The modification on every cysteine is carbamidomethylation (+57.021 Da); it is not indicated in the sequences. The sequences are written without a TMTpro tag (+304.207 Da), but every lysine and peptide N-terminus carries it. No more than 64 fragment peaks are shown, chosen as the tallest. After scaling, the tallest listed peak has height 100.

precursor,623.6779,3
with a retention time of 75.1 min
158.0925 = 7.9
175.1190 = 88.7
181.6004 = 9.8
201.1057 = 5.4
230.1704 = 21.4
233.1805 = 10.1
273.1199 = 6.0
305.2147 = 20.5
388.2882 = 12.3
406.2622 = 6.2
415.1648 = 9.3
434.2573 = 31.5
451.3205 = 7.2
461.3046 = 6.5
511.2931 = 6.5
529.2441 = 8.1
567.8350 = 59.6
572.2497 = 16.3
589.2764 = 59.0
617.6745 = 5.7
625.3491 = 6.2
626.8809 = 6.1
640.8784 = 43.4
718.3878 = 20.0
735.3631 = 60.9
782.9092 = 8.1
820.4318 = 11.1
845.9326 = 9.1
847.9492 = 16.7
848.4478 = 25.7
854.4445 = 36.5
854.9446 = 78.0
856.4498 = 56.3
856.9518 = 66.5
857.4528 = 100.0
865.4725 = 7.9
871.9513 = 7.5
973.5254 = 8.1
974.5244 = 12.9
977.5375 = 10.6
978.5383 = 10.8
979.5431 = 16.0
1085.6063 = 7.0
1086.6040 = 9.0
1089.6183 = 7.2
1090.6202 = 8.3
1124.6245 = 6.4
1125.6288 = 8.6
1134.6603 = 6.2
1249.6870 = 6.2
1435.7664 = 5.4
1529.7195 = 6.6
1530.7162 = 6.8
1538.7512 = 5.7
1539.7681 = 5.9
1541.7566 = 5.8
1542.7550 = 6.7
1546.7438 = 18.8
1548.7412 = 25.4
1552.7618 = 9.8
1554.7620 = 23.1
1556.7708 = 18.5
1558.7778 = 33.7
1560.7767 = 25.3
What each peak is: 175.1190 is y1, 589.2764 is y5, 511.2931 is y6++, 1134.6603 is y7, 567.8350 is y7++, 1249.6870 is y8, 625.3491 is y8++, 1435.7664 is y9, 718.3878 is y9++, 434.2573 is b1, 735.3631 is b3, 848.4478 is b4, 640.8784 is b5++, 847.9492 is b9++, 158.0925 is y1-NH3, 273.1199 is y2-NH3, 572.2497 is y5-NH3, 406.2622 is a1, 617.6745 is precursor-H2O+++, 415.1648 is int. PMAD, 305.2147 is cleaved tag
Peptide matches:
1. EWDLKPMADR: 0.99
Formula: C71[13C]14H135N17[15N]4O23S | Error: +0.4 ppm | Matched intensity: 40% | Backbone bonds with an ion: 6 of 9 | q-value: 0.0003 | Source protein: Delta-1-pyrroline-5-carboxylate dehydrogenase, mitochondrial (Aldh4a1, Q8CHT0) | Position in protein: 114-123 | Organism: Mus musculus | Measured neutral mass: 1868.012 Da | Residues whose order the peaks leave open: P6-D9

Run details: The sample was obtained from Mus musculus. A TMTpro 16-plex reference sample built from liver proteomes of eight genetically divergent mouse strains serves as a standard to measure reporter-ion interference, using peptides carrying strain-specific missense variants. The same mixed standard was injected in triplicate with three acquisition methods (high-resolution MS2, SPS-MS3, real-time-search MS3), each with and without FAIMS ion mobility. Sample conditions: material: liver; mixed channels: liver from 8 mouse strains (129S1/SvImJ, A/J, C57BL/6J, CAST/EiJ, NOD/ShiLtJ, NZO/HlLtJ, PWK/PhJ, WSB/EiJ). Proteins were cut into peptides with trypsin. Instrument: Orbitrap Eclipse, HCD.